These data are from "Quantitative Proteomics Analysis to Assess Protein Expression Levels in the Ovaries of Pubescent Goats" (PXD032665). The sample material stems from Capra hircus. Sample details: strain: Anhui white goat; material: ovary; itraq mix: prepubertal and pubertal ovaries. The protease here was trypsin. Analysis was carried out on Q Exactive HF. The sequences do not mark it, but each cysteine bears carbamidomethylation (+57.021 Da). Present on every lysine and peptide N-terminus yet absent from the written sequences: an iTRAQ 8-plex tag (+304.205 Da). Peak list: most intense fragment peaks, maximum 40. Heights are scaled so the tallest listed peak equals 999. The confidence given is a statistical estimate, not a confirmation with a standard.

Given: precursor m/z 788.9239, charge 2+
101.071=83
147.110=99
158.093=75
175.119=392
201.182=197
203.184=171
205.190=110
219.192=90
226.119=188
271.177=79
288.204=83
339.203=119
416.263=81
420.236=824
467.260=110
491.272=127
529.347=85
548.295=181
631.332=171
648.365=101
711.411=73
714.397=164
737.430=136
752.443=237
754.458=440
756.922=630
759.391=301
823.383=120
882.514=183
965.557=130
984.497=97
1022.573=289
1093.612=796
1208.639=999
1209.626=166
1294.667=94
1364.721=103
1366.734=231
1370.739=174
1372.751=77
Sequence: DAGM[Oxidation]QPQLQIR
Reliability: 0.99
Molecular formula: C59[13C]7H113N20[15N]O21S; Monoisotopic mass: 1575.8346 Da; Precursor mass error: -0.8 ppm; Intensity explained: 62%; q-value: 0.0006; Neutral mass: 1575.833 Da; Order not shown by the fragments: P6-Q7
Ion assignments: 101.071: immonium Q, 158.093: y1-NH3, 175.119: y1, 271.177: y2-NH3, 288.204: y2, 339.203: int. PQL, 416.263: y3, 420.236: b1, 467.260: int. QPQL, 491.272: b2, 529.347: y4, 548.295: b3, 631.332: b4-CH4SO, 737.430: y6-NH3, 754.458: y6, 756.922: p-CH4SO^2+, 759.391: b5-CH4SO, 823.383: b5, 882.514: y7, 965.557: y8-CH4SO, 1022.573: y9-CH4SO, 1093.612: y10-CH4SO